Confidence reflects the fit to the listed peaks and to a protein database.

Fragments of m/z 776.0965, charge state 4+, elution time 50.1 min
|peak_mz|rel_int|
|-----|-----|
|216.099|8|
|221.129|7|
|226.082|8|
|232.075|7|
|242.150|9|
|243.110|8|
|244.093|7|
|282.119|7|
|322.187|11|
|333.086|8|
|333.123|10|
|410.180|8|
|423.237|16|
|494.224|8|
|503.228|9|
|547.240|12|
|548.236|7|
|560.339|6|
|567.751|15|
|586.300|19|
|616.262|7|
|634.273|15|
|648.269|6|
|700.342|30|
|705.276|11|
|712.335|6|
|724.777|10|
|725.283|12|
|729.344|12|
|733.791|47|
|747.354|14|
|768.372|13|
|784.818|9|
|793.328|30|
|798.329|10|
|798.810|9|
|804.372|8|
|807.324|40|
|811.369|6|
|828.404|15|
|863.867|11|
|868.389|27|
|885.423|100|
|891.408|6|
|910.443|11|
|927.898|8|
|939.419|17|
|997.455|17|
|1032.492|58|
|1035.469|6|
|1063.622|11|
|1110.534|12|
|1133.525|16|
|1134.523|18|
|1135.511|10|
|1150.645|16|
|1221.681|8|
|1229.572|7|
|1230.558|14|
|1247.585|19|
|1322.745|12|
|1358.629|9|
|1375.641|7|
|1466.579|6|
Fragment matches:
m/z 216.099: internal NT
m/z 226.082: internal NE-H2O
m/z 242.150: internal IQ
m/z 243.110: internal QN
m/z 244.093: internal NE
m/z 282.119: b3
m/z 322.187: y2
m/z 333.086: internal C[+57.0215]DG
m/z 410.180: b4
m/z 423.237: y3
m/z 494.224: b10-H2O++
m/z 503.228: b10++
m/z 547.240: b5
m/z 567.751: b11++
m/z 586.300: y4
m/z 616.262: b6-H2O
m/z 634.273: b6
m/z 700.342: y5
m/z 705.276: b13++
m/z 724.777: b14-H2O++
m/z 725.283: b14-NH3++
m/z 729.344: b7-H2O
m/z 733.791: b14++
m/z 747.354: b7
m/z 798.329: b15-H2O++
m/z 798.810: b15-NH3++
m/z 804.372: b8
m/z 807.324: b15++
m/z 811.369: y6-NH3
m/z 828.404: y6
m/z 863.867: b16++
m/z 868.389: y7-NH3
m/z 885.423: y7
m/z 891.408: b9
m/z 927.898: b17++
m/z 1032.492: y8
m/z 1229.572: y10-H2O
m/z 1230.558: y10-NH3
m/z 1247.585: y10
m/z 1358.629: y11-NH3
m/z 1375.641: y11
m/z 1466.579: b14
Match: SGHQHSIGSNEC[+57.0215]DGFIQNTFGQNYTFR
Confidence: almost certain, 99%
Elemental formula: C132H189N41O45S
Theoretical neutral mass: 3100.3482 Da
Share of listed intensity explained: 72%
Measured neutral mass: 3100.357 Da

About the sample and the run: Enzyme used for proteolysis: trypsin. The spectra were recorded with HCD fragmentation.